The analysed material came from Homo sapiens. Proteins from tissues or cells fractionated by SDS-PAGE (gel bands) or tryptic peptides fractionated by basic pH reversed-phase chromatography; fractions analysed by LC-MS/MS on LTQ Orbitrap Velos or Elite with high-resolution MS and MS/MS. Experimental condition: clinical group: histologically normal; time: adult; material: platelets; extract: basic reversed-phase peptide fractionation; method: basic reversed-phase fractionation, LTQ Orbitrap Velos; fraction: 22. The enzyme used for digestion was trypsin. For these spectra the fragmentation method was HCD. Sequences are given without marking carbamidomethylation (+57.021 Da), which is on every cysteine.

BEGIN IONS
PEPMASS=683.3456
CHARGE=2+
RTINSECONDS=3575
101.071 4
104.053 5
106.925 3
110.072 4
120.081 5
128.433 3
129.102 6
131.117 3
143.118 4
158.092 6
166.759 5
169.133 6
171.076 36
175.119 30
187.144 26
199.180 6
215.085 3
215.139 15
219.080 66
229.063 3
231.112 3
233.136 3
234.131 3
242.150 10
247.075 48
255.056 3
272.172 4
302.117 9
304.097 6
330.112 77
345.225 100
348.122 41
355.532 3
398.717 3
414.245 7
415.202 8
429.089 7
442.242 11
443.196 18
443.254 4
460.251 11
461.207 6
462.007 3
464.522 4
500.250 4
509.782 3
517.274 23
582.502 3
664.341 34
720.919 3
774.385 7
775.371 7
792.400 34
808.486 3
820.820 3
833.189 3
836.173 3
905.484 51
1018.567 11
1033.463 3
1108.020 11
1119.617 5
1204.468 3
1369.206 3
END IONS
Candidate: DMTILQFGN[Deamidated]GIR
Probability correct: 99%
Lower-ranked matches: none
Elemental formula: C59H96N16O19S | Mass error: +0.6 ppm | Intensity explained: 77% | Source protein: Guanylate cyclase soluble subunit alpha-1 (GUCY1A1, Q02108) | Neutral mass: 1364.677 Da
Annotated peaks:
345.23: y3
330.11: b3-H2O
219.08: a2
905.48: y8
247.08: b2
348.12: b3
664.34: y6
792.40: y7
175.12: y1
187.14: internal TI-CO
517.27: y5
443.20: b4-H2O
215.14: internal TI
442.24: y4-H2O
1018.57: y9
460.25: y4
242.15: internal LQ
775.37: y7-NH3
158.09: y1-NH3
461.21: b4
120.08: imm. F
1119.62: y10
104.05: imm. M
101.07: imm. Q
500.25: y5-NH3
229.06: b2-H2O